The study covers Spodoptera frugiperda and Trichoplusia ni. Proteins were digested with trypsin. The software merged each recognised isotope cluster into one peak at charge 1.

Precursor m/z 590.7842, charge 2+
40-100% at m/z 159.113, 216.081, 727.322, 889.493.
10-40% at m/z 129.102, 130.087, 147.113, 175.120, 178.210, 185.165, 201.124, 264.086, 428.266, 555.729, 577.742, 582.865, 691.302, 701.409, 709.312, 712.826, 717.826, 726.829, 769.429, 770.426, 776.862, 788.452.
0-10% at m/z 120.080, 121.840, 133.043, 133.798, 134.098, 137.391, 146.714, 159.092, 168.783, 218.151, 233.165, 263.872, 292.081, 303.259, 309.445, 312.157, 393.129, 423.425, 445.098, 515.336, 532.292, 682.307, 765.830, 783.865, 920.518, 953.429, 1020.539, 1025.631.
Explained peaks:
* 175.120 = y1
* 515.336 = y4
* 701.409 = y5
* 788.452 = y6
* 889.493 = y7
* 1020.539 = y8
* 292.081 = b2
* 393.129 = b3
* 770.426 = y6-H2O
* 133.043 = a1
* 264.086 = a2
* 159.092 = imm. W
Candidate sequences: {"C(+57.02)MTSWIQVR": "99%"}
Mods: carbamidomethylation on C1
Calculated monoisotopic mass: 1179.5529 Da
Precursor mass error: +0.8 ppm
Matched intensity: 32%
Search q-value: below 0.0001
From protein: Transportin-3 (LOC113497709, A0A7E5VXY6)
Location: 200-208
Protein's organism: Trichoplusia ni
Neutral mass: 1179.554 Da
Order not fixed by the main ion series: I6-V8